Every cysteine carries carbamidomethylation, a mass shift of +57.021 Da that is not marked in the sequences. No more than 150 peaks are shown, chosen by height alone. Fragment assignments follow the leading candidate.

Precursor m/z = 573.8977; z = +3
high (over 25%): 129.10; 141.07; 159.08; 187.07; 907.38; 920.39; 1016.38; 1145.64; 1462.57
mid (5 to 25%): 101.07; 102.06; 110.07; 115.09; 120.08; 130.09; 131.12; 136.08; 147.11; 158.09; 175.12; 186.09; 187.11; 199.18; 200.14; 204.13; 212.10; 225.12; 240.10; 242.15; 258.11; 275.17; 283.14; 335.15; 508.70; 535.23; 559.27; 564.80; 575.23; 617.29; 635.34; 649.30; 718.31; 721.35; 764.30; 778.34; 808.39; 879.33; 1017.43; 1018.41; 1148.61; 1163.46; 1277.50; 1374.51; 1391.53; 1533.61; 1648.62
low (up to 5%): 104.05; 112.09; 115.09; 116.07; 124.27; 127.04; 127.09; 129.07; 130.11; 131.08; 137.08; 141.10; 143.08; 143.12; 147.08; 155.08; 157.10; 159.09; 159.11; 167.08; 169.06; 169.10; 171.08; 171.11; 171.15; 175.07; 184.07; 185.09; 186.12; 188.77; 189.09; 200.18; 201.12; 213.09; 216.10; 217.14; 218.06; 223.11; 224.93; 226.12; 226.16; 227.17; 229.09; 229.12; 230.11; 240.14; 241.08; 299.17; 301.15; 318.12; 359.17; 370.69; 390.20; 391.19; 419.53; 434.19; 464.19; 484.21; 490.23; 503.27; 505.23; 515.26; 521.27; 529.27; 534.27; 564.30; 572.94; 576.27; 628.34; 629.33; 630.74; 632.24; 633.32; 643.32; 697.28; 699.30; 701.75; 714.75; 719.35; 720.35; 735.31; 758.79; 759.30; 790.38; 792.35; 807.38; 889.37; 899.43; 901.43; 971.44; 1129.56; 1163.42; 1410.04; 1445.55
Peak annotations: {"102.06": "E immonium", "110.07": "H immonium", "112.09": "R-NH3 immonium", "120.08": "F immonium", "158.09": "y1-NH3", "159.08": "a2", "169.06": "b2-H2O", "175.12": "y1", "187.07": "b2", "230.11": "a3", "240.10": "b3-H2O", "258.11": "b3", "318.12": "y2-NH3", "335.15": "y2", "464.19": "y3", "508.70": "y8²⁺", "535.23": "y4", "630.74": "y10-NH3²⁺", "632.24": "y5-H2O", "764.30": "y6", "879.33": "y7", "1016.38": "y8", "1163.46": "y9", "1277.50": "y10", "1374.51": "y11-NH3", "1391.53": "y11", "1445.55": "y12-NH3", "1462.57": "y12", "1533.61": "y13"}
Interpretation: ADAANNFHDNDAECR
How sure: very strong, 99%
Calculated mass: 1718.6703 Da | Precursor mass error: +0.6 ppm | Backbone bonds with an ion: 12 of 14 | From protein: Variant surface glycoprotein MITAT 1.2 (P26332) | Position in protein: 200-214 | Protein's organism: Trypanosoma brucei | Precursor neutral mass: 1718.671 Da | Cleavage: one end was not made by the enzyme | Order taken from the database: A1-D2, N10-D11

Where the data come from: Organism: Trypanosoma brucei. For digestion, trypsin was used. Measured on Q Exactive. Fragment m/z values are singly charged equivalents where a charge could be assigned, and as recorded otherwise.